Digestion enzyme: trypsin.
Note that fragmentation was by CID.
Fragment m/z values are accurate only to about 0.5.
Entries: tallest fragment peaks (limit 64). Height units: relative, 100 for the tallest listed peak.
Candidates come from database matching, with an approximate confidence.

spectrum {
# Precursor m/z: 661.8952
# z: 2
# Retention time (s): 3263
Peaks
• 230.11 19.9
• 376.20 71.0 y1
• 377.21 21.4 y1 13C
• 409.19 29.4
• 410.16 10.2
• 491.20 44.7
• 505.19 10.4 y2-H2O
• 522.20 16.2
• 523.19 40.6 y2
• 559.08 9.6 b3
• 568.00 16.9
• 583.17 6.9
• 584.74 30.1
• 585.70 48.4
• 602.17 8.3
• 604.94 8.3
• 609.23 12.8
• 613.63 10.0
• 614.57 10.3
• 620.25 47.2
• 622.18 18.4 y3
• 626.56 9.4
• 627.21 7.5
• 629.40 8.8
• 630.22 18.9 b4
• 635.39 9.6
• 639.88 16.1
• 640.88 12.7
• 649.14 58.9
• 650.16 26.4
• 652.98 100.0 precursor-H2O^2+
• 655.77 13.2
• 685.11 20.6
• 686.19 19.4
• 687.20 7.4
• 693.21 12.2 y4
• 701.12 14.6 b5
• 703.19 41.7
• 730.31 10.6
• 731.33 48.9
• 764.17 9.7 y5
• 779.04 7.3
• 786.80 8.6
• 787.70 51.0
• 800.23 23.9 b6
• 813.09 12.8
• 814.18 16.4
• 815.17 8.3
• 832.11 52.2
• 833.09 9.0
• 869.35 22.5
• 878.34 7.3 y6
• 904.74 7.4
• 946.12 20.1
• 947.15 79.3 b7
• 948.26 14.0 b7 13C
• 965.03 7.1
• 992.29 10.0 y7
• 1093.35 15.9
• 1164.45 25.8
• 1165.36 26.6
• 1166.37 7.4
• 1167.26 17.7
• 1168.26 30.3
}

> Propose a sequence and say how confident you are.
[+229.1629]-TNNAAVFK[+229.1629], firm

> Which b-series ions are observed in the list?
b3, b4, b5, b6 and b7.

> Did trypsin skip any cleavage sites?
None were missed.

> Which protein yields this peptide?
Bridge-like lipid transfer protein family member 1 (Bltp1, A2AAE1), residues 2886 to 2893.